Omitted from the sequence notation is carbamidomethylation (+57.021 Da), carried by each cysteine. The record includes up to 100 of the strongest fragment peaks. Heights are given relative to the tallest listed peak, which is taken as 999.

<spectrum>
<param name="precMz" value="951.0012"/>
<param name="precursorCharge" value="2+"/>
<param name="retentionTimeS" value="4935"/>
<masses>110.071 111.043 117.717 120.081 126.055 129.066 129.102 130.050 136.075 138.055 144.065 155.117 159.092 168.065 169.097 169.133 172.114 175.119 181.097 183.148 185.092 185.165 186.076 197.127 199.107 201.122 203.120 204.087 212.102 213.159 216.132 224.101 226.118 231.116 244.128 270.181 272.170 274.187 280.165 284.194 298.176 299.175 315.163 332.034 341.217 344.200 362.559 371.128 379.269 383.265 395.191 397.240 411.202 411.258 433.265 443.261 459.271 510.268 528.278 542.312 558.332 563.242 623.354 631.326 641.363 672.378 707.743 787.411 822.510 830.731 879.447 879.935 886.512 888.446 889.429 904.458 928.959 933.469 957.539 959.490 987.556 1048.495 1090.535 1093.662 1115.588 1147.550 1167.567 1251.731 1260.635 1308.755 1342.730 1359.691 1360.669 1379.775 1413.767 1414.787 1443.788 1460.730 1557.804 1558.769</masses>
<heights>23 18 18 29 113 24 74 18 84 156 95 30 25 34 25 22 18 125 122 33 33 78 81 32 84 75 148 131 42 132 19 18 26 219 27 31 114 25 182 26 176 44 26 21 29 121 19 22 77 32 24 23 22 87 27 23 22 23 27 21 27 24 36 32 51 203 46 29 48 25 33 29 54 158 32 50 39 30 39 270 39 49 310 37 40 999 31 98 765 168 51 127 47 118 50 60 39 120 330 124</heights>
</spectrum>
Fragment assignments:
- 175.119: y1
- 181.097: internal PT-H2O
- 185.165: internal VL-CO
- 199.107: internal PT
- 201.122: internal TV
- 203.120: a2
- 213.159: internal VL
- 231.116: b2
- 270.181: internal VLG
- 274.187: y2
- 280.165: internal PTV-H2O
- 298.176: internal PTV
- 344.200: b3
- 411.258: internal LPTV
- 459.271: y4
- 542.312: b5
- 558.332: y5
- 623.354: b6-H2O
- 641.363: b6
- 672.378: y6
- 787.411: y7
- 888.446: y8
- 959.490: y9
- 1090.535: y10
- 1147.550: y11
- 1260.635: y12
- 1359.691: y13
- 1460.730: y14
- 1557.804: y15
Candidate: VMLPTVLGMATDNVANVR [almost certain]
Molecular formula: C81H141N23O25S2
Theoretical neutral mass: 1899.9910 Da
Source protein: Protein phosphatase PP2A regulatory subunit A (726088, A0A7M7GPT1)
Position in protein: 522-539
Taxon: Apis mellifera
Observed mass: 1899.988 Da

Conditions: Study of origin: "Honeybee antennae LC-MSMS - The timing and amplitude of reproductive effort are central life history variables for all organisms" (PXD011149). The sample is from Apis mellifera. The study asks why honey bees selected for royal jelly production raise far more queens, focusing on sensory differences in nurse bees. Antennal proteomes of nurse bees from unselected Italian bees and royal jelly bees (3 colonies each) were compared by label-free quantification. The digestion used trypsin. Measurements were performed with Q Exactive as the instrument.